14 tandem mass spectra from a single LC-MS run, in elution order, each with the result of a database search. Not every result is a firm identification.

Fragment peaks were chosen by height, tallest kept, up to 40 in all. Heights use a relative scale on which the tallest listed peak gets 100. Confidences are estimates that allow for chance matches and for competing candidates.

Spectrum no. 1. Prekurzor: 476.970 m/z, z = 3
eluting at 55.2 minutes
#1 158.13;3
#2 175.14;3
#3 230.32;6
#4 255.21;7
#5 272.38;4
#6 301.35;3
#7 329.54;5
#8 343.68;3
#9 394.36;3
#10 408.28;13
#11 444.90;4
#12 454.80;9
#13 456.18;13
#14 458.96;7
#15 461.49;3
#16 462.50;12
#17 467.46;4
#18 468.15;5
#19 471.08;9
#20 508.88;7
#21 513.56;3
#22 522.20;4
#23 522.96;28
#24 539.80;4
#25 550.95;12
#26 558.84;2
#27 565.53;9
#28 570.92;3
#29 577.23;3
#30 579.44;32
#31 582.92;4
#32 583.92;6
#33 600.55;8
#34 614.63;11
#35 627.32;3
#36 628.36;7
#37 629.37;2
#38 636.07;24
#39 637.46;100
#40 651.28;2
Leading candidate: (tmt)-VK(tmt)ETQLPR (good, 95%)
Identified fragments: 175.14 y1, 550.95 y7++, 408.28 b3++, 458.96 b4++, 522.96 b5++, 579.44 b6++, 158.13 y1-NH3, 471.08 precursor-H2O+++

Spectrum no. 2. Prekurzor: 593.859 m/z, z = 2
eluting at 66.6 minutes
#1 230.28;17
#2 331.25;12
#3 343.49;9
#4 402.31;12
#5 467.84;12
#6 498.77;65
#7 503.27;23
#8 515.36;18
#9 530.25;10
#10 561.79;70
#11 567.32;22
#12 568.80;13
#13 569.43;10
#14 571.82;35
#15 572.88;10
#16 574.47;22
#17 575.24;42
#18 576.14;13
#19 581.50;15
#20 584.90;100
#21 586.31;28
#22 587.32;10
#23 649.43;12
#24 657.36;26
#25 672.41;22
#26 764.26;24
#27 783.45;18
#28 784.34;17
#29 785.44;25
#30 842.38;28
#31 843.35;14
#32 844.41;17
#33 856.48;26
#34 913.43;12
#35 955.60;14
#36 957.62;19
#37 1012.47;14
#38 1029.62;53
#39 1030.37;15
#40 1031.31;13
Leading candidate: (tmt)-TALAAGQLGR (firm, 99%)
Identified fragments: 530.25 y5, 672.41 y7, 785.44 y8, 856.48 y9, 331.25 b1, 402.31 b2, 515.36 b3, 586.31 b4, 657.36 b5, 842.38 b7, 955.60 b8, 1012.47 b9, 584.90 precursor-H2O++, 587.32 b4 isotope, 843.35 b7 isotope

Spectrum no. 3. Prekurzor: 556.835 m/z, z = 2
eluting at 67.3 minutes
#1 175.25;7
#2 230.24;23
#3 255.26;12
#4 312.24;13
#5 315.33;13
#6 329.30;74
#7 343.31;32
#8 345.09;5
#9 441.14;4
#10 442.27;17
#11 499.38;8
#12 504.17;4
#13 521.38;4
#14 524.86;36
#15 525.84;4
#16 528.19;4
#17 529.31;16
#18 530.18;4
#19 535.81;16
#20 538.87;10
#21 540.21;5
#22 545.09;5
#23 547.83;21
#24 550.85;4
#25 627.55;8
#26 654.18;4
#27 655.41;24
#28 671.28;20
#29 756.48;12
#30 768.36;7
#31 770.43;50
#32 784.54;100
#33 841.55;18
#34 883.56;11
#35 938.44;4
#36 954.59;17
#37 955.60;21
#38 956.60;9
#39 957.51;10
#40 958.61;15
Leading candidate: (tmt)-IVGGVEGPR (firm, 98%)
Identified fragments: 175.25 y1, 329.30 y3, 671.28 y7, 770.43 y8, 343.31 b1, 442.27 b2, 499.38 b3, 655.41 b5, 784.54 b6, 841.55 b7, 938.44 b8, 255.26 y2-NH3, 312.24 y3-NH3, 315.33 a1, 627.55 a5, 756.48 a6, 547.83 precursor-H2O++

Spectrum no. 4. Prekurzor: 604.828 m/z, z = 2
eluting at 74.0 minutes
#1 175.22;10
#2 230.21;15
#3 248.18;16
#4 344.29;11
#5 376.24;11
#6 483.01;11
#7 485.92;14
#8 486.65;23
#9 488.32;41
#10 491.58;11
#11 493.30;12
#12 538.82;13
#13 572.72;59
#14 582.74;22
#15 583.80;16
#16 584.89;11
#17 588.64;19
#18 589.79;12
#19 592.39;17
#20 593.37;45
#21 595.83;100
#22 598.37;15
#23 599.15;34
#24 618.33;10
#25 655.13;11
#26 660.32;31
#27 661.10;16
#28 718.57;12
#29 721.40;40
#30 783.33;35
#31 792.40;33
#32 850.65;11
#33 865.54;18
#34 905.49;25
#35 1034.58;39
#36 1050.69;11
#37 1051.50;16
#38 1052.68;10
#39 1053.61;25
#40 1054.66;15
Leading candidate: (tmt)-NFTEAIER (good, 95%)
Identified fragments: 175.22 y1, 488.32 y4, 865.54 y7, 344.29 b1, 592.39 b3, 721.40 b4, 792.40 b5, 905.49 b6, 1034.58 b7, 595.83 precursor-H2O++

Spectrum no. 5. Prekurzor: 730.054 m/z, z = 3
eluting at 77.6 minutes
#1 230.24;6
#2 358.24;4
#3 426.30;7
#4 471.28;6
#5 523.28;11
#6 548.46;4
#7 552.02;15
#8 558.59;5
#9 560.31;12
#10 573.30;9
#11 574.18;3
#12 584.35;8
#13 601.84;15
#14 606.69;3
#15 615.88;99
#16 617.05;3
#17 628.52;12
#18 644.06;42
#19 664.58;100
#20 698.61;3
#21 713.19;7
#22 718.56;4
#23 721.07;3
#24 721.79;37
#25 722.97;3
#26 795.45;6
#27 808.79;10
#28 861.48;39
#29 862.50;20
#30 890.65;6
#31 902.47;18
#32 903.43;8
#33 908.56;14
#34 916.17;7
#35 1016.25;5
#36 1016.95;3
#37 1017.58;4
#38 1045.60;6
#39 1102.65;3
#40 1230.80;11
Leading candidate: (tmt)-EVDLTDGRPDPSEATK(tmt) (fair, 65%)
Identified fragments: 548.46 y3, 861.48 y6, 644.06 y10++, 808.79 y13++, 573.30 b3, 902.47 b6, 558.59 b8++, 664.58 b10++, 713.19 b11++, 358.24 y1-H2O, 574.18 b3 isotope, 862.50 y6 isotope, 903.43 b6 isotope

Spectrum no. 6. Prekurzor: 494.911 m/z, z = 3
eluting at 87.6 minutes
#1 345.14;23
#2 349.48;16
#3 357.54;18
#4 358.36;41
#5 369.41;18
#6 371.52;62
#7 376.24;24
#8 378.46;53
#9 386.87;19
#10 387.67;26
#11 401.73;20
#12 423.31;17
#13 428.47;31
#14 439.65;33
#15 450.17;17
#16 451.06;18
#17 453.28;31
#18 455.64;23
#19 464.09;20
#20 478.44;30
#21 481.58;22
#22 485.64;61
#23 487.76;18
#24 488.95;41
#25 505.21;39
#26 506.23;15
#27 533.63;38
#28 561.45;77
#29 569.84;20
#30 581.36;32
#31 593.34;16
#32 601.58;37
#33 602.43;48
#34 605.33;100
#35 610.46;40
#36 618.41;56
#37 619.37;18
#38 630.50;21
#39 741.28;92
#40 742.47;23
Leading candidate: (tmt)-DFLHC(cam)C(cam)FVR (tentative, 40%)
Identified fragments: 581.36 y4, 741.28 y5, 439.65 y6++, 569.84 y8++, 345.14 b1, 371.52 y5++ or b4++, 605.33 b3 or b7++, 488.95 precursor-H2O+++

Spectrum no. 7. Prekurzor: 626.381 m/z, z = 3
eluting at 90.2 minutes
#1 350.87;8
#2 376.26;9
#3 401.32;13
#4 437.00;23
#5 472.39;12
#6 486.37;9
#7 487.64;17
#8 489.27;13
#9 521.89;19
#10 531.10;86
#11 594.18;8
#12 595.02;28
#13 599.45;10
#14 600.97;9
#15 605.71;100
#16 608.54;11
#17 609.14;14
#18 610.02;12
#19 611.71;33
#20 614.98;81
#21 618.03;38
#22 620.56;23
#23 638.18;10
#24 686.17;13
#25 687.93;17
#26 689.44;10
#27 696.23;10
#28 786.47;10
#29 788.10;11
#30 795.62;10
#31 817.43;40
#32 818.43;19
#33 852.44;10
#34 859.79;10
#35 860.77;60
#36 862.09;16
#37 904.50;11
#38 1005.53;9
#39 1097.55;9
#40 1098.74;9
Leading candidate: (tmt)-K(tmt)ITATSPSFPTLR (good, 95%)
Identified fragments: 486.37 y4, 817.43 y7, 904.50 y8, 1005.53 y9, 350.87 b2++, 401.32 b3++, 437.00 b4++, 487.64 b5++, 531.10 b6++, 795.62 b11++, 852.44 b12++, 521.89 b6-H2O++, 786.47 b11-H2O++, 620.56 precursor-H2O+++, 818.43 y7 isotope

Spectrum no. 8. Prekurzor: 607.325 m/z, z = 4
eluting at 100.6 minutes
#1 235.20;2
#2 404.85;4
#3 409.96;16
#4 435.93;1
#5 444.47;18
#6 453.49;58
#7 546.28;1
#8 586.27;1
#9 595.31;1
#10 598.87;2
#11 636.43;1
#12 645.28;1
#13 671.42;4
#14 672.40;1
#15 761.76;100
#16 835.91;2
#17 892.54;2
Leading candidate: (tmt)-GRDWGYETIVDPHGNVLIR (tentative, 60%)
Identified fragments: 671.42 y6, 404.85 y7++, 453.49 y8++, 761.76 b11++, 444.47 y8-H2O++, 672.40 y6 isotope

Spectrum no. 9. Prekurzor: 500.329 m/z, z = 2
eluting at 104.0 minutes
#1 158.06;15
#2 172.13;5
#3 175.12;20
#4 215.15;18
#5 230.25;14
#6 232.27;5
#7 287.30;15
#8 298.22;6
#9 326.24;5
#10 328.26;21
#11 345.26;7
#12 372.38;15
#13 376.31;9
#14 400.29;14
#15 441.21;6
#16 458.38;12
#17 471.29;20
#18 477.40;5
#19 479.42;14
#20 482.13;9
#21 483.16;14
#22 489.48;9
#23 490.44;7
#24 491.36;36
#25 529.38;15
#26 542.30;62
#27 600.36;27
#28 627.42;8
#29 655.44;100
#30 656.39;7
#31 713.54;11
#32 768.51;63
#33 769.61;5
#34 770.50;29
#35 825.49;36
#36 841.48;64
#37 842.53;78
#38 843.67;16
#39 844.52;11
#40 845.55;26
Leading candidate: (tmt)-GLAALLGR (firm, 99%)
Identified fragments: 175.12 y1, 232.27 y2, 345.26 y3, 458.38 y4, 529.38 y5, 600.36 y6, 713.54 y7, 287.30 b1, 400.29 b2, 471.29 b3, 542.30 b4, 655.44 b5, 768.51 b6, 825.49 b7, 158.06 y1-NH3, 215.15 y2-NH3, 328.26 y3-NH3, 441.21 y4-NH3, 372.38 a2, 627.42 a5, 491.36 precursor-H2O++, 656.39 b5 isotope, 769.61 b6 isotope

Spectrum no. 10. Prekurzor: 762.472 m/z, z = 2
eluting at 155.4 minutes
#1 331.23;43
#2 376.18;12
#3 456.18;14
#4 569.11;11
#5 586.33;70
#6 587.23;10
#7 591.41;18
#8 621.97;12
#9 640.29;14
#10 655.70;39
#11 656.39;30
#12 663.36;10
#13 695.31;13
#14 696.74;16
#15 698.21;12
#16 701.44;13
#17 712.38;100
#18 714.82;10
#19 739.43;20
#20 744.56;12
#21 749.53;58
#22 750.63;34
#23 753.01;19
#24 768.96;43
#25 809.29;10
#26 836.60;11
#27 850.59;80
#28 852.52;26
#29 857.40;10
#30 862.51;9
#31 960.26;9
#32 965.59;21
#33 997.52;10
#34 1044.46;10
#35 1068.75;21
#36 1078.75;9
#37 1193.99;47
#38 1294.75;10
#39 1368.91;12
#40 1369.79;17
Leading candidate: (tmt)-PEALVIILDVGR (firm, 98%)
Identified fragments: 331.23 y3, 997.52 y9, 1068.75 y10, 456.18 b2, 640.29 b4, 739.43 b5, 852.52 b6, 965.59 b7, 1078.75 b8, 1193.99 b9

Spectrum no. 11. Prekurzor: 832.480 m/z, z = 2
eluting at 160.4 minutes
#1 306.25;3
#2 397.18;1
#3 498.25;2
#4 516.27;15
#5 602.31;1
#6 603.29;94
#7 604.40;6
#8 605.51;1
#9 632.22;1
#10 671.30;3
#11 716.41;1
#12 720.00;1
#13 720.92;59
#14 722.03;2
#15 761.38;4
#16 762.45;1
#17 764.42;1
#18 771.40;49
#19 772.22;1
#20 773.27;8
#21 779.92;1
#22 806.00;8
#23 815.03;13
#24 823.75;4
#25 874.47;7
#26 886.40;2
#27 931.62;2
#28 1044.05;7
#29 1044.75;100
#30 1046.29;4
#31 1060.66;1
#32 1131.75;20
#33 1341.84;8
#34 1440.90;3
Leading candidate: not identified

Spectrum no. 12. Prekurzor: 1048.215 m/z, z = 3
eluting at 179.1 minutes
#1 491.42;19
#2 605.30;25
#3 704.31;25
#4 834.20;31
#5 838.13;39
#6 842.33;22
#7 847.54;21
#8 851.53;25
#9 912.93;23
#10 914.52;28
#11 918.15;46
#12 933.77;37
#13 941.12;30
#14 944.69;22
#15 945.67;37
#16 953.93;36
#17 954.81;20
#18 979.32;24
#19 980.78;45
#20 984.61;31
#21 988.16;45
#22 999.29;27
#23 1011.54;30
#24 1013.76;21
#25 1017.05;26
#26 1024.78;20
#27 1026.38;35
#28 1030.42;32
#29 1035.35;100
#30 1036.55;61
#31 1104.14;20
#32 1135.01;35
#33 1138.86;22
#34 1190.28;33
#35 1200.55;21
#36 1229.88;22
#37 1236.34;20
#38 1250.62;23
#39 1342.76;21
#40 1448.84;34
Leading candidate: unassigned

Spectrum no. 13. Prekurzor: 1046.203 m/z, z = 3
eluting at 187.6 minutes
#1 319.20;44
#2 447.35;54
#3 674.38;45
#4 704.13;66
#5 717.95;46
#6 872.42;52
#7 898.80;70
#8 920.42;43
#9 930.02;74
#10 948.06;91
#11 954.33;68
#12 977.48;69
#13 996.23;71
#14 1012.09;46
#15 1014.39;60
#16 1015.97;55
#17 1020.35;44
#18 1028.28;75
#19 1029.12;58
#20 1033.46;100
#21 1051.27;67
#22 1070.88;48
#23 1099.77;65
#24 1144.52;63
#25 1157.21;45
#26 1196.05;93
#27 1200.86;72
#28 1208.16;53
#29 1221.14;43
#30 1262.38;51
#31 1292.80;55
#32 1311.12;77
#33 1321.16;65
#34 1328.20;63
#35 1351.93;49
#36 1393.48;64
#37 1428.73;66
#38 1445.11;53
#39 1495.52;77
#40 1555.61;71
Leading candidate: not identified

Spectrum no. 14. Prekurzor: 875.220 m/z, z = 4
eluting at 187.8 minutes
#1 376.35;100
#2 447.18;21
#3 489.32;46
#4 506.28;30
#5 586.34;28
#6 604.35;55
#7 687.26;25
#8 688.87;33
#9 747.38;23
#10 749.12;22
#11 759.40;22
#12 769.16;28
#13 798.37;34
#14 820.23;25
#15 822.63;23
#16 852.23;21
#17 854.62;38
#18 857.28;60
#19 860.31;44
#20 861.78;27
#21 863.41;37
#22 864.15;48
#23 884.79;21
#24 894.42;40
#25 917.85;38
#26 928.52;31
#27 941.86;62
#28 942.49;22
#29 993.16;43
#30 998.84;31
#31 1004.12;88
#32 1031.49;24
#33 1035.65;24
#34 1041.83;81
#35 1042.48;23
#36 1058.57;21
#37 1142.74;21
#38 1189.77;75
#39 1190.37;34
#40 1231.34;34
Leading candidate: no peptide assigned

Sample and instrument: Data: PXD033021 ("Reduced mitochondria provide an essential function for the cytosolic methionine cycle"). The sample originates from Paratrimastix pyriformis. The sample: material: cells; tmt channels: differential centrifugation subcellular fractions (LOPIT). Protease: trypsin. The instrument in this experiment was Orbitrap Fusion; ions were fragmented by CID. Expect fragment mass errors of up to 0.5 m/z.